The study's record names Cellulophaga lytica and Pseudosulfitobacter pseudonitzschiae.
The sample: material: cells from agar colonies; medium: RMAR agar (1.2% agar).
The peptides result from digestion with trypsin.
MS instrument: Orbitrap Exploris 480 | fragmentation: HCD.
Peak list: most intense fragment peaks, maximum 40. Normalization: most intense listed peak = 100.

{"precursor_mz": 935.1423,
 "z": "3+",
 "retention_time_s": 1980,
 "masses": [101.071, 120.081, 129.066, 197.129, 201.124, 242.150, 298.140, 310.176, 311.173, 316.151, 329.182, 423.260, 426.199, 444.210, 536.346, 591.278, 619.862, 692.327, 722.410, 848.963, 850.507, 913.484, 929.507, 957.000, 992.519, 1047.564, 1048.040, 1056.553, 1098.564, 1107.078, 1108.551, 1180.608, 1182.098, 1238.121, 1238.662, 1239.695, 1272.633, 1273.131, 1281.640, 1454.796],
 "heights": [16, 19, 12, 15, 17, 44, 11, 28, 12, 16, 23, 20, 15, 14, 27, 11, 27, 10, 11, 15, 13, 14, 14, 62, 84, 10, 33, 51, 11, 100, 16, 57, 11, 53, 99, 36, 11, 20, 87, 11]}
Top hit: GALSDFTQASELETDPYKKADILYK
Confidence: 0.99
Formula: C126H195N29O43
Calculated monoisotopic mass: 2802.3964 Da
Intensity explained: 83%
Cleavages seen: 17 of 24
Source protein: TPR domain protein (Celly_0800, F0RCF5)
Organism: Cellulophaga lytica
Residues whose order the peaks leave open: G1-A2, L12-E13, T14-D15, P16-K18, A20-D21, Y24-K25
Matched peaks: 101.071 a2+, 120.081 immonium F, 129.066 b2+, 201.124 internal-LS, 242.150 b3+, 298.140 internal-LSD-H2O, 310.176 y2+, 311.173 b4-H2O+, 316.151 internal-LSD, 329.182 b4+, 423.260 y3+, 426.199 b5-H2O+, 444.210 b5+, 536.346 y4+, 591.278 b6+, 619.862 y10++, 692.327 b7+, 722.410 y6+, 848.963 y14++, 850.507 y7+, 913.484 y15++, 957.000 y16++, 992.519 y17++, 1048.040 y18-NH3++, 1056.553 y18++, 1098.564 y19-NH3++, 1107.078 y19++, 1180.608 y20++, 1238.121 y21++, 1272.633 y22-H2O++, 1273.131 y22-NH3++, 1281.640 y22++, 1454.796 y12+